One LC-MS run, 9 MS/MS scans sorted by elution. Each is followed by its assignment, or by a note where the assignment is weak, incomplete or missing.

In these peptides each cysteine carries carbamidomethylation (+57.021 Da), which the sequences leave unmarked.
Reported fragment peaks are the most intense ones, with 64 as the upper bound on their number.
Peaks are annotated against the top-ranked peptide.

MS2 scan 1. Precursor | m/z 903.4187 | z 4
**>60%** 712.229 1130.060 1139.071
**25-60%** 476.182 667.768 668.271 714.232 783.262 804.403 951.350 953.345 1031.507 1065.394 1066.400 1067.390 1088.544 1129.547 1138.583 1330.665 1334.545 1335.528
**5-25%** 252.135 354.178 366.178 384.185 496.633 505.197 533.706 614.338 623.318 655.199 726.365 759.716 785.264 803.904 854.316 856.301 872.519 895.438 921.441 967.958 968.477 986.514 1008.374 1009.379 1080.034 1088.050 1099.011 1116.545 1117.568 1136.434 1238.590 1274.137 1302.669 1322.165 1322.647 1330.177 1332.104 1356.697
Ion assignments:
- y4, 655.199
- y5 +G, 712.229
- y6 +A, 783.262
- y7 +A, 854.316
- y8 +P, 951.350
- y8++, 476.182
- y9 +G, 1008.374
- y10 +G, 1065.394
- y11 +A, 1136.434
- y13 +PT, 1334.545
- y13++, 667.768
- b20++, 1031.507
- b21++ +L, 1088.050
- b22++ +T, 1138.583
- b27++, 1330.177
- b22-H2O++, 1129.547
- b22-NH3++, 1130.060
- int. GQPA, 354.178
- int. QPAS, 384.185
- y13++ 13C, 668.271
- y9 13C, 1009.379
- y10 13C, 1066.400
- b21++ 13C, 1088.544
First choice: KLQLGTSQEGQGQPASHGEQLTPTAGGPAAGCCCR at M+1
Match confidence: 65%
Alternatives: KLQ(deam)LGTSQEGQGQPASHGEQLTPTAGGPAAGCCCR (10%); KLQLGTSQ(deam)EGQGQPASHGEQLTPTAGGPAAGCCCR (5%); none of these (20%)
Protein: calcium/calmodulin-dependent protein kinase (Camk1, G3GX92)
Protein's organism: Cricetulus griseus

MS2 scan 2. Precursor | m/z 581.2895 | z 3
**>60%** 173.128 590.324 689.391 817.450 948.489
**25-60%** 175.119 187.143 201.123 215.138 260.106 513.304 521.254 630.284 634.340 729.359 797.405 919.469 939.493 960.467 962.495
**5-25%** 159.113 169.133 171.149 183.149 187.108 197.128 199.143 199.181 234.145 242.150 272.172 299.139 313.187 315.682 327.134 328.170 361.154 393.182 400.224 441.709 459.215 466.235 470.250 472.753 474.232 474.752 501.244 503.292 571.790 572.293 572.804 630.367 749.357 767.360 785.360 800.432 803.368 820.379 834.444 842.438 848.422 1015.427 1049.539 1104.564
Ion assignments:
- y1 +R, 175.119
- y3 +YY, 501.244
- y4 +E, 630.284
- y5 +V, 729.359
- y6 +L, 842.438
- y7 +P, 939.493
- y7++, 470.250
- b7, 803.368
- b7-H2O, 785.360
- b7-H2O++, 393.182
- b8-H2O++, 441.709
First choice: AYHTQTTPLVEYYR
Match confidence: 90%
Mods: none
Mass error: -0.3 ppm
Cleavages seen: 6 of 13
Specificity: one end was not made by the enzyme

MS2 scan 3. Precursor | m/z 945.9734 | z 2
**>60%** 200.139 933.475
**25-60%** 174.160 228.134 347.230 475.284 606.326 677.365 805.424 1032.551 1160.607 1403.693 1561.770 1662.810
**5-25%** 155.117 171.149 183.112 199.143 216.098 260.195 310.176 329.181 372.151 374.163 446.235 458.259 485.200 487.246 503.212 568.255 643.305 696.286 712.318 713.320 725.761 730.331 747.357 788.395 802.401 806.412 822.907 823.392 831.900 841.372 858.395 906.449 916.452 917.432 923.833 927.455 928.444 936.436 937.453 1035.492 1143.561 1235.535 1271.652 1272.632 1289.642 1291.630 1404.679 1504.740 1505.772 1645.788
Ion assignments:
- y2 +LK, 260.195
- y3 +S, 347.230
- y4 +Q, 475.284
- y5 +M, 606.326
- y6 +A, 677.365
- y7 +Q, 805.424
- y8 +Q, 933.475
- y9 +V, 1032.551
- y10 +Q, 1160.607
- y11 +E, 1289.642
- y12 +N, 1403.693
- y13 +T, 1504.740
- y14 +G, 1561.770
- y15 +T, 1662.810
- y15++, 831.900
- b2 +NI, 228.134
- b3 +T, 329.181
- b5 +GT, 487.246
- b7 +NE, 730.331
- b8 +Q, 858.395
- y4-NH3, 458.259
- y7-NH3, 788.395
- y8-NH3, 916.452
- y11-H2O, 1271.652
- y11-NH3, 1272.632
- y15-NH3, 1645.788
- y15-H2O++, 822.907
- y15-NH3++, 823.392
- b7-H2O, 712.318
- b7-NH3, 713.320
- b8-NH3, 841.372
- a2, 200.139
- int. TN, 216.098
- int. NEQ, 372.151
First choice: NITGTNEQVQQAMQSLK at M+1
Match confidence: 99%
Mods: none
Cleavages seen: 14 of 16

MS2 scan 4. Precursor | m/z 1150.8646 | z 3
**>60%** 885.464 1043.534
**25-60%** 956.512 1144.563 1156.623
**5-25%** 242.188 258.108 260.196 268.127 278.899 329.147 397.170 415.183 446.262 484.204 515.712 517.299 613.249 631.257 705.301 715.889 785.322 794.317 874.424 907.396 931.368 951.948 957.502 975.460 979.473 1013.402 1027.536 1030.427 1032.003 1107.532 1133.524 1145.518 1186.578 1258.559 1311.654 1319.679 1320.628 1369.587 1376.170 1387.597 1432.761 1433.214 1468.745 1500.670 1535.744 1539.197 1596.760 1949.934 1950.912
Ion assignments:
- y2 +IK, 260.196
- y4 +GE, 446.262
- y5 +A, 517.299
- y9, 885.464
- y10 +A, 956.512
- y11 +S, 1043.534
- y12 +L, 1156.623
- y13 +Y, 1319.679
- y15 +SE, 1535.744
- y19, 1949.934
- y19++, 975.460
- y20++ +L, 1032.003
- y30++, 1596.760
- b2 +QE, 258.108
- b3 +A, 329.147
- b8, 931.368
- b9 +V, 1030.427
- b11 +DL, 1258.559
- b12 +E, 1387.597
- b13 +L, 1500.670
- y2-H2O, 242.188
- y17-H2O++, 874.424
- y22-NH3++, 1144.563
- b9-NH3, 1013.402
- b12-H2O, 1369.587
- int. PSTE, 415.183
- int. PSTESE, 631.257
First choice: QEAESQEEVDLELPSTESEYLSAPEAAAGEIK at M+1
Match confidence: 99%
Mods: none
Cleavages seen: 16 of 31

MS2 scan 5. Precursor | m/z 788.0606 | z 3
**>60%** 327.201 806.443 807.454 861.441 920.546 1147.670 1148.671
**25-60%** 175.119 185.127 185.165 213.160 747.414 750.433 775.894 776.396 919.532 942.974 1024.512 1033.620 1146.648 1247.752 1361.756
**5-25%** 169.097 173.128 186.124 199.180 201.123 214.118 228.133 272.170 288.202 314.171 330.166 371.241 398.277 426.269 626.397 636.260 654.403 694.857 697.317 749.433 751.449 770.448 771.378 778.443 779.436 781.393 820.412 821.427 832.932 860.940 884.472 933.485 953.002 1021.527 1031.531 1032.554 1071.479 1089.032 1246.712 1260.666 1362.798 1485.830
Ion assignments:
- y1 +R, 175.119
- y2 +P, 272.170
- y3 +V, 371.241
- y3++, 186.124
- y7, 747.414
- y8 +H, 884.472
- y9 +F, 1031.531
- y12++ +Q(deam)DL, 694.857
- y13++ +Y, 776.396
- y14++ +L, 832.932
- y15++ +G, 861.441
- y16++ +Y, 942.974
- y17++ +Y, 1024.512
- y18++ +E, 1089.032
- b2 +LA, 185.127
- b3 +E, 314.171
- b6 +YYG, 697.317
First choice: LAEYYGLYQ(deam)DLFHGATFVPR at M+1
Match confidence: 65%
Alternatives: LAEYYGLYQDLFHGATFVPR at M+2 (20%)
Protein: Large ribosomal subunit protein mL38 (Mrpl38, A0A3L7HA03)
Protein's organism: Cricetulus griseus

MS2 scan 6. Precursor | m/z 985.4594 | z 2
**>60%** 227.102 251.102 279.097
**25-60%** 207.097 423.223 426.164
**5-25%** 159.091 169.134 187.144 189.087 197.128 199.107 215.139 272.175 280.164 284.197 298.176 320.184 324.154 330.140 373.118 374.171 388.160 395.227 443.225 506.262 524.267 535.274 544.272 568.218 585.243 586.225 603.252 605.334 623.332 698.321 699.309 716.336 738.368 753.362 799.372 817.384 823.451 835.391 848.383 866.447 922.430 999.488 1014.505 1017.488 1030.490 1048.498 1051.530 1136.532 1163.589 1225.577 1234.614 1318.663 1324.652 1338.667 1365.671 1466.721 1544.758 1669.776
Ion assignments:
- y6, 753.362
- y7 +I, 866.447
- y9 +NA, 1051.530
- y11 +CI, 1324.652
- y14 +SEE, 1669.776
- y14++, 835.391
- a2, 272.175
- immonium W, 159.091
First choice: WLSEECINAIMNFVSR at M+1
Match confidence: 50%
Alternatives: none of these (50%)

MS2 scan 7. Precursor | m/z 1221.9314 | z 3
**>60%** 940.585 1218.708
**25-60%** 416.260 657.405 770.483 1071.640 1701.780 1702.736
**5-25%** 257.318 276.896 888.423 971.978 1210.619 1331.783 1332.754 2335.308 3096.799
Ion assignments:
- y4, 416.260
- y6 +IQ, 657.405
- y7 +L, 770.483
- y9 +GI, 940.585
- y10 +M, 1071.640
- y11 +F, 1218.708
- y12 +L, 1331.783
- b14, 1701.780
First choice: EVNLQDIKEDLECDPEESSTLFMGILIQGLAR at M+1
Match confidence: 70%
Alternatives: EVN(deam)LQDIKEDLECDPEESSTLFMGILIQGLAR (15%); none of these (15%)

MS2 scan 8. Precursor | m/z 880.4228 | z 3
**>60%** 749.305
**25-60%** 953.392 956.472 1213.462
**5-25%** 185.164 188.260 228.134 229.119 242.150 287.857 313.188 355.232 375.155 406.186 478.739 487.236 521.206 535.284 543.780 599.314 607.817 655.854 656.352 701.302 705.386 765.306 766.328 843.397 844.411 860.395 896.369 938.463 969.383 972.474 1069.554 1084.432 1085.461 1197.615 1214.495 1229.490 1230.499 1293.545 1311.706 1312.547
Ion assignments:
- y3 +ACR, 406.186
- y4 +D, 521.206
- y6 +PM, 749.305
- y6++, 375.155
- y7 +F, 896.369
- y8 +G, 953.392
- b8, 843.397
- b9 +I, 956.472
- b10 +I, 1069.554
- b11 +Q, 1197.615
- b9-H2O, 938.463
- int. LD, 229.119
- int. IQ, 242.150
- int. IIQ, 355.232
First choice: APMLDESVIIQLVEM(ox)GFPMDACR at M+1
Match confidence: 90%
Mods: oxidation on M15
Cleavages seen: 9 of 22
Protein: Ubiquitin carboxyl-terminal hydrolase (Usp5, G3GUP7)
Protein's organism: Cricetulus griseus

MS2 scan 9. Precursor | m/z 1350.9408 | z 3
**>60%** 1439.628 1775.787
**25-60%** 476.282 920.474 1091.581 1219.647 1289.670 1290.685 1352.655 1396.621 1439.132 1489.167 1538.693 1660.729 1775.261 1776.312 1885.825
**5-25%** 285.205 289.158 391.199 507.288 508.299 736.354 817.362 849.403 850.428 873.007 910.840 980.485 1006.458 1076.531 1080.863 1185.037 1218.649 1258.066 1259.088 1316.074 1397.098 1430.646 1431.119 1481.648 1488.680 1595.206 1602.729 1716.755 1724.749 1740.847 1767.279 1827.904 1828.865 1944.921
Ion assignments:
- y4, 507.288
- y7 +LN(deam)D, 850.428
- y10 +GIA, 1091.581
- y12 +GA, 1219.647
- y13 +A, 1290.685
- y17, 1740.847
- y18 +S, 1827.904
- y24++, 1258.066
- b8, 849.403
- b10 +QV, 1076.531
First choice: GILGYTEDQVVSCNFNSDSHSSTFDAGAGIALN(deam)DNFVK
Match confidence: 40%
Alternatives: GILGYTEDQVVSCDFNSDSHSSTFDAGAGIALNDNFVK (20%); GILGYTEDQVVSCNFNSDSHSSTFDAGAGIALNDN(deam)FVK (5%); none of these (35%)

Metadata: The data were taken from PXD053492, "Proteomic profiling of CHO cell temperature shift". This one is from Cricetulus griseus. Sample conditions: strain: CHO-K1 (monoclonal antibody producing); material: cells; medium: SFM-II; treatment: temperature shift to 31 °C. Peptides were generated by digestion with trypsin. The instrument in this experiment was Orbitrap Eclipse; ions were fragmented by HCD.